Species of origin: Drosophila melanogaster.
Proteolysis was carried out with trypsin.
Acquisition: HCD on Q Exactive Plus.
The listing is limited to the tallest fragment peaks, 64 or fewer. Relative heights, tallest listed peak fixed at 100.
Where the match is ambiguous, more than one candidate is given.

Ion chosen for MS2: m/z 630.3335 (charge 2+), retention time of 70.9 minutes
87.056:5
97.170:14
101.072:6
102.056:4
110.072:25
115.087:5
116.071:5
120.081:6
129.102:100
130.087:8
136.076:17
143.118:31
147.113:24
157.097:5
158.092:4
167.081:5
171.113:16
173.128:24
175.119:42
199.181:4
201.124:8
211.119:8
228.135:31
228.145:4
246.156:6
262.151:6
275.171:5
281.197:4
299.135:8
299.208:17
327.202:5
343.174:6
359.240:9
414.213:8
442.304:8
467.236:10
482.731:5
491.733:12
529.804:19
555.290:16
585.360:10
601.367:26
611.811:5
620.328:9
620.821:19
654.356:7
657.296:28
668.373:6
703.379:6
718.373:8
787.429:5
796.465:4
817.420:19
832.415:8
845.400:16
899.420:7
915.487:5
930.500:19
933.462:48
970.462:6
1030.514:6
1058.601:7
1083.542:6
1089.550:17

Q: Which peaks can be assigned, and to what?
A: 147.113 is y(1)+; 718.373 is y(6)+; 832.415 is y(7)+; 933.462 is y(8)+; 467.236 is y(8)++; 1089.550 is y(10)+; 171.113 is b(2)+; 228.135 is b(3)+; 327.202 is b(4)+; 129.102 is y(1)-H2O+; 130.087 is y(1)-NH3+; 143.118 is a(2)+; 299.208 is a(4)+; 87.056 is imm N; 101.072 is imm Q

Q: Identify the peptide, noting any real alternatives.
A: GLGVTNDQTNIK, 99%

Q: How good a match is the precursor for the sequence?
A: Theoretical m/z 630.3331; mass error +0.6 ppm.

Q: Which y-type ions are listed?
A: y1, y6, y7, y8 and y10.

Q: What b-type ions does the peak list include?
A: b2, b3 and b4.